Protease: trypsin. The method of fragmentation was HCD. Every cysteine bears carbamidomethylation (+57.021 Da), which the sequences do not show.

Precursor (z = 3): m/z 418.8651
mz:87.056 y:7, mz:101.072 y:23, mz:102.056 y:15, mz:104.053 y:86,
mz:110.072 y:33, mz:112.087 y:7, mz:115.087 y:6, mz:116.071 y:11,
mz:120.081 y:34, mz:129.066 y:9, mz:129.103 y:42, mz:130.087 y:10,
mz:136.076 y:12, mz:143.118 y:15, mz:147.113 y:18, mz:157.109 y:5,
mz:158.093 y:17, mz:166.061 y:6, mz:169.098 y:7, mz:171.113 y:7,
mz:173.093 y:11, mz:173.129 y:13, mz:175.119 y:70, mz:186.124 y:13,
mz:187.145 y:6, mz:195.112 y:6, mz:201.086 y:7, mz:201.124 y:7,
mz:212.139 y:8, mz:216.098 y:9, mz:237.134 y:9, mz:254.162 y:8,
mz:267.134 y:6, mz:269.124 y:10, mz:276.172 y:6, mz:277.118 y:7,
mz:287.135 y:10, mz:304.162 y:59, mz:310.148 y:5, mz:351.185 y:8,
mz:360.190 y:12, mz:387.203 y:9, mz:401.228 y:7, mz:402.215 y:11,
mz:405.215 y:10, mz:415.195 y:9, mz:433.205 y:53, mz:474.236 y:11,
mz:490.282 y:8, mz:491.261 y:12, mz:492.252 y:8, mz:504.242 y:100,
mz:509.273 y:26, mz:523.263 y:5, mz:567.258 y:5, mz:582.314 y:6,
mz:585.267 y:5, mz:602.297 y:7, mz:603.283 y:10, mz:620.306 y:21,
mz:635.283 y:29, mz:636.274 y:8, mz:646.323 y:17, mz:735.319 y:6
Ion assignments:
y1	175.119
y2	304.162
y3	433.205
y4	504.242
y5	635.283
b2	276.172
b3	405.215
b4	492.252
b5	620.306
y1-18	157.109
y1-17	158.093
y2-17	287.135
y3-18	415.195
b3-18	387.203
b4-18	474.236
b5-18	602.297
b5-17	603.283
internal AE-28	173.093
internal AE	201.086
internal SQ	216.098
internal FE	277.118
imm(Q)	101.072
imm(E)	102.056
imm(M)	104.053
imm(R-17)	112.087
imm(F)	120.081
Candidates, best first:
* KFESQMAEER 0.99
PTMs: none
Chemical formula: C52H83N15O19S
Error: +1.9 ppm
Intensity explained: 61%
Bonds covered: 8 of 9
Measured neutral mass: 1253.573 Da
Order not fixed by the main ion series: K1-F2